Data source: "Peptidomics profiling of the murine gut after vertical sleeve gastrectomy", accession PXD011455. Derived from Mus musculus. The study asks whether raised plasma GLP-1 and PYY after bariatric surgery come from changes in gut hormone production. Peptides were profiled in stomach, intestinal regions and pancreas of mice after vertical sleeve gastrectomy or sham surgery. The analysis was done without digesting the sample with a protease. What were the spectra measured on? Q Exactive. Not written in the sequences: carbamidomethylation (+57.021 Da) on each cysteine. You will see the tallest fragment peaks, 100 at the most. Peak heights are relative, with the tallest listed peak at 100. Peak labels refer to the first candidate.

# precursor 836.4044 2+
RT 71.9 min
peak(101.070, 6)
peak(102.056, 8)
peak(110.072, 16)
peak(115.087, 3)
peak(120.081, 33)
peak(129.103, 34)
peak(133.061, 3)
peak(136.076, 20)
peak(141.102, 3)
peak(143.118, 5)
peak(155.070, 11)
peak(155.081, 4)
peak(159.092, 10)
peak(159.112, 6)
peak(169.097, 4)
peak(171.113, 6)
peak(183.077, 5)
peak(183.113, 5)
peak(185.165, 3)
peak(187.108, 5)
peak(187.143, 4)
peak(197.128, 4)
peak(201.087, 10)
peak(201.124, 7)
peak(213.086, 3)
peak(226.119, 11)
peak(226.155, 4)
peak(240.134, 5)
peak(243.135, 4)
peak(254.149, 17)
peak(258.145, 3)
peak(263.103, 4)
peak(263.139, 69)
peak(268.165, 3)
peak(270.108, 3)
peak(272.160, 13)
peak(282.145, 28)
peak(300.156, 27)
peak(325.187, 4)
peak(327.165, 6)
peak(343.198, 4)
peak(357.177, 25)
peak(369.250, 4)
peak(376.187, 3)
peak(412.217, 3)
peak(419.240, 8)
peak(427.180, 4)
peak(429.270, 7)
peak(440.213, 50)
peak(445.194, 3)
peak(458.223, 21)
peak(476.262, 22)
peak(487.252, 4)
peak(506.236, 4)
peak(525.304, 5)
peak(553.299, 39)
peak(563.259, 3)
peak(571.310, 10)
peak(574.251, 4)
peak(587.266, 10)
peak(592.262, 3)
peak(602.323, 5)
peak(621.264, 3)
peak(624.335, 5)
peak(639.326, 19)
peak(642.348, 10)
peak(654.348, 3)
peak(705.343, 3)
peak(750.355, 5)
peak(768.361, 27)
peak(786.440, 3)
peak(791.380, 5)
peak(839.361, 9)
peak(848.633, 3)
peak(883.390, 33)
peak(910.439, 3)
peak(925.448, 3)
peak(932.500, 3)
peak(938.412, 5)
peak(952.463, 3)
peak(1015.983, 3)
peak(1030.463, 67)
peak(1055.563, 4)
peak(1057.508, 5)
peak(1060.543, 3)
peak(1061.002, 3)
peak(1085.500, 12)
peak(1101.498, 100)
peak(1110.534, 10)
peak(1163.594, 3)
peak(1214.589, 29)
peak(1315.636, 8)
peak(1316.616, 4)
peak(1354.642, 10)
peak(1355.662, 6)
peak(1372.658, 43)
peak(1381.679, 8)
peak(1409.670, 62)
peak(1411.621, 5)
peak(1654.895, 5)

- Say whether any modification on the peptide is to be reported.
  Affirmative: acetylation on the N-terminus.

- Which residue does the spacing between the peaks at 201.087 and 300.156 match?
  The spacing comes out at 99.069. That corresponds to valine (V), residue mass 99.068.

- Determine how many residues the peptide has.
  Residues: 15.

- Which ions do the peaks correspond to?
  102.056 imm(E) | 120.081 imm(F) | 136.076 imm(Y) | 159.112 int(SV-CO) | 169.097 int(SV-H2O) | 183.077 b2-H2O | 187.108 int(SV) | 201.087 b2 | 240.134 int(VGT-H2O) | 258.145 int(VGT) | 263.103 int(FD) | 263.139 y2 | 272.160 a3 | 282.145 b3-H2O | 300.156 b3 | 343.198 int(GTLA) | 357.177 b4 | 419.240 y3 | 440.213 b5-H2O | 458.223 b5 | 476.262 y4 | 506.236 int(EYGR) | 553.299 b6-H2O | 571.310 b6 | 624.335 b7-H2O | 639.326 y5 | 642.348 b7 | 705.343 b13 2+ | 750.355 y6-H2O | 768.361 y6 | 883.390 y7 | 1030.463 y8 | 1101.498 y9 | 1214.589 y10 | 1315.636 y11 | 1354.642 y12-H2O | 1372.658 y12 | 1381.679 a13 | 1409.670 b13

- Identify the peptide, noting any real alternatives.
  (+42.01)-ASVGTLAFDEYGRPF, probability 99%

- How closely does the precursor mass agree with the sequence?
  Taking 836.4043 as the calculated m/z, the error equals +0.1 ppm.

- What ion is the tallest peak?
  m/z 1101.498, ion y9, the last 9 residues (AFDEYGRPF), charge 1+.